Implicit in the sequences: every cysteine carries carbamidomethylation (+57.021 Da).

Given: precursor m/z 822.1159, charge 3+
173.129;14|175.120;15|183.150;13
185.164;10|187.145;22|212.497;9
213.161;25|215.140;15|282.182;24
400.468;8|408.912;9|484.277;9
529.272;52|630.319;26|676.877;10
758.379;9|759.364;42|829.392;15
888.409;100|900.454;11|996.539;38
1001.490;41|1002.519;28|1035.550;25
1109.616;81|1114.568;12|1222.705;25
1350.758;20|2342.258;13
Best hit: TISTTLHELLLQLLEETPQER 99%
PTMs: none
Monoisotopic mass: 2463.3221 Da
Mass error: +1.5 ppm
Intensity explained: 69%
Source protein: Platelet-activating factor acetylhydrolase IB subunit alpha2 isoform X1 (pafah1b2, A0AC58JK74)
Residues: 203-223
Organism: Danio rerio
Interpreted peaks:
m/z 175.120: y1
m/z 187.145: a2
m/z 215.140: b2
m/z 484.277: internal QLLE
m/z 529.272: y4
m/z 630.319: y5
m/z 759.364: y6
m/z 888.409: y7
m/z 996.539: b9
m/z 1001.490: y8
m/z 1109.616: b10
m/z 1114.568: y9
m/z 1222.705: b11
m/z 1350.758: b12

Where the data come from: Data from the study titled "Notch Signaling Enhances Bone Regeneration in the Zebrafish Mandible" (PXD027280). Sample source (organism): Danio rerio. Conditions of this sample: material: regenerating mandible tissue. Digestion of the proteins employed trypsin. Instrument of acquisition: Q Exactive HF. The peak lists were processed by MaxQuant, which moves fragments of known charge to their 1+ m/z.